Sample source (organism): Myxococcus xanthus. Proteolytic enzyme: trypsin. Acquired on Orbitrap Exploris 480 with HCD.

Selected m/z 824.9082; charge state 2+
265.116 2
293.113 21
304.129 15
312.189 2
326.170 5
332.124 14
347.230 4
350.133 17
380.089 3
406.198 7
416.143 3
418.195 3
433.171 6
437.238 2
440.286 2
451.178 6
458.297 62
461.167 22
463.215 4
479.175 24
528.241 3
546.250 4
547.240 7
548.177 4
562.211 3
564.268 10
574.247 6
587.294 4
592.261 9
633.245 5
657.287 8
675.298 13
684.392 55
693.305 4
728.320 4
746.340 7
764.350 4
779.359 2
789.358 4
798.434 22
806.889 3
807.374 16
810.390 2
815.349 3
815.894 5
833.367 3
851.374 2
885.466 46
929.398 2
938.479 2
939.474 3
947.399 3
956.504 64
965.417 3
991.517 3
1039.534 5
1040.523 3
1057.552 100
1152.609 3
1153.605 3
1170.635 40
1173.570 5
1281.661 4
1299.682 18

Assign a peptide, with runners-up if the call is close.
EGYELTASNPEPITK (99%)

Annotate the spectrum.
265.116 -> int. YE-CO | 293.113 -> int. YE | 312.189 -> int. PIT | 332.124 -> b3-H2O+ | 350.133 -> b3+ | 406.198 -> int. YEL | 437.238 -> int. PEPI | 440.286 -> y4-H2O+ | 451.178 -> a4+ | 458.297 -> y4+ | 461.167 -> b4-H2O+ | 463.215 -> int. GYEL | 479.175 -> b4+ | 564.268 -> a5+ | 574.247 -> b5-H2O+ | 592.261 -> b5+ | 675.298 -> b6-H2O+ | 684.392 -> y6+ | 693.305 -> b6+ | 746.340 -> b7-H2O+ | 764.350 -> b7+ | 798.434 -> y7+ | 815.894 -> precursor-H2O++ | 833.367 -> b8-H2O+ | 851.374 -> b8+ | 885.466 -> y8+ | 939.474 -> y9-NH3+ | 956.504 -> y9+ | 965.417 -> b9+ | 1039.534 -> y10-H2O+ | 1040.523 -> y10-NH3+ | 1057.552 -> y10+ | 1153.605 -> y11-NH3+ | 1170.635 -> y11+ | 1281.661 -> y12-H2O+ | 1299.682 -> y12+

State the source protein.
Large ribosomal subunit assembly factor BipA (bipA, A0AAE6G0B8), residues 378 to 392; it is shared, with other genes numbering 1.

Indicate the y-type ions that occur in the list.
y4, y6, y7, y8, y9, y10, y11 and y12.

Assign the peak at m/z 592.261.
m/z 592.261 represents b5+, namely the first 5 residues (EGYEL), charge 1+.